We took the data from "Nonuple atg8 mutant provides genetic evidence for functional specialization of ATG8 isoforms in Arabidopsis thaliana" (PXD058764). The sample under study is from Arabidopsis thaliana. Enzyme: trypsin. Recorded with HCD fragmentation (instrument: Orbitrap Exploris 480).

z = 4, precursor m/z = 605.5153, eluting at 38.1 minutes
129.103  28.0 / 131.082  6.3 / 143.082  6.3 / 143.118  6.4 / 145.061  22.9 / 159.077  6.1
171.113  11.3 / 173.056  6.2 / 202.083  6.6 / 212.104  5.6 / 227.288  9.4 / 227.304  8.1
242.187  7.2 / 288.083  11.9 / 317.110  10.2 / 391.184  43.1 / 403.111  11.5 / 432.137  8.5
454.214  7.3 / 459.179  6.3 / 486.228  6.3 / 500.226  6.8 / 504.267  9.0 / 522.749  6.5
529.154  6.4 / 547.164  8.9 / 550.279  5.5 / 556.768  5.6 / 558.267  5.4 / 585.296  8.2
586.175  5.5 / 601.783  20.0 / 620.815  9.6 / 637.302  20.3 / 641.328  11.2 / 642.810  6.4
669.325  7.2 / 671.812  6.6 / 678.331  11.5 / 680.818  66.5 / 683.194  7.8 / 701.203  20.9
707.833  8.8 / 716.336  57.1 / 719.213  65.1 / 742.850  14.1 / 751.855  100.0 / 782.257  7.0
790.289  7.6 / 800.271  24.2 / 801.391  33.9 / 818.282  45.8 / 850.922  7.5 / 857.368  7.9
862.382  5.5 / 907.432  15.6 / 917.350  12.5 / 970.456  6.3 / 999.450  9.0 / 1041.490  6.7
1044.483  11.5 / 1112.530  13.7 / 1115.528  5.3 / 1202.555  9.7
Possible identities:
#1 SGGDDDGDVVAASASAHHEHIKDE	99%
Modified residues: none | Chemical formula: C97H147N31O42 | Cleavages seen: 18 of 23 | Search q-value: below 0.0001 | Protein's organism: Arabidopsis thaliana | Observed mass: 2418.032 Da | Order taken from the database: S1-G2, G7-D8, H18-E19, K22-E24
Marked peaks: AS-CO internal 131.082; AA internal 143.082; VA-CO internal 143.118; b2 145.061; AS internal 159.077; VA internal 171.113; GD internal 173.056; b3 202.083; IK internal 242.187; GDD internal 288.083; b4 317.110; y3 391.184; GDDD internal 403.111; b5 432.137; y7++ 454.214; y4 504.267; y8++ 522.749; b6-H2O 529.154; b6 547.164; y9++ 558.267; b7-H2O 586.175; y10++ 601.783; y11++ 637.302; y5 641.328; y12-H2O++ 671.812; y12++ 680.818; b8-H2O 701.203; y13++ 716.336; b8 719.213; y14-H2O++ 742.850; y14++ 751.855; a9 790.289; b9-H2O 800.271; y15++ 801.391; b9 818.282; y16++ 850.922; y7 907.432; b10 917.350; y8 1044.483; y9 1115.528; y10 1202.555